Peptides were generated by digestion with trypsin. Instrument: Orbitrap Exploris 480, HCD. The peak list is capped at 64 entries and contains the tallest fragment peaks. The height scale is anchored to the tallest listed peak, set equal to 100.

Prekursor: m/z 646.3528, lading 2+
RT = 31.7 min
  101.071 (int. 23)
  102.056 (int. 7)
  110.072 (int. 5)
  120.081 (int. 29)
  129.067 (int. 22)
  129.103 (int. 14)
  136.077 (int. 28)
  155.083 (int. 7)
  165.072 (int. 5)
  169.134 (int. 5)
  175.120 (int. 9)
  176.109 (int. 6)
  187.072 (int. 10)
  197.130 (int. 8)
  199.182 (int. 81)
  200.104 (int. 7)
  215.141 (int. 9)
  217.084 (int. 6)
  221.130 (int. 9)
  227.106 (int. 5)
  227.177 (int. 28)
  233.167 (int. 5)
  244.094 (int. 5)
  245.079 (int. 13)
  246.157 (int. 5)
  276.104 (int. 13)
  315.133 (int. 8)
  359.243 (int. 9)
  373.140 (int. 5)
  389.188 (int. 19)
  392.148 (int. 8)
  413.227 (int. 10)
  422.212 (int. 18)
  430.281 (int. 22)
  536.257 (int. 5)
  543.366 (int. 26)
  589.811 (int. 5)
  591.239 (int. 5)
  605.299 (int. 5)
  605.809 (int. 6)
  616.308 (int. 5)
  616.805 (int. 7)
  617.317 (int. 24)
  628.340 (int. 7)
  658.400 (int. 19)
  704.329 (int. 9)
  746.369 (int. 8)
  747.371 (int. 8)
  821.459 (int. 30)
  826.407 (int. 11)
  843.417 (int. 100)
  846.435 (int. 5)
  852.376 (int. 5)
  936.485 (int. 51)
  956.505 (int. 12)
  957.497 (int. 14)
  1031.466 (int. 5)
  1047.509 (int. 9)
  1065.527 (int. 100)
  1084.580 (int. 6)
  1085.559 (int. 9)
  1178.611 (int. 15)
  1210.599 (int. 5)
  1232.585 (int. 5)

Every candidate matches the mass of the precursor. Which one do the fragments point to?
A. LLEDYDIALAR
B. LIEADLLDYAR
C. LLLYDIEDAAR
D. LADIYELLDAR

A, sequence LLEDYDIALAR. Matched ions (b and y): 12 for A, 7 for B, 6 for C and 4 for D.

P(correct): 99%
Fragment ions: Imm-E (102.056), Imm-Y (136.077), y(1)+ (175.120), a(2)+ (199.182), int(ED-CO) (217.084), b(2)+ (227.177), int(ED) (245.079), y(2)+ (246.157), y(3)+ (359.243), y(4)+ (430.281), y(5)+ (543.366), y(10)++ (589.811), b(5)-H2O+ (616.308), y(6)+ (658.400), y(7)+ (821.459), y(8)+ (936.485), y(9)-H2O+ (1047.509), y(9)+ (1065.527), y(10)+ (1178.611)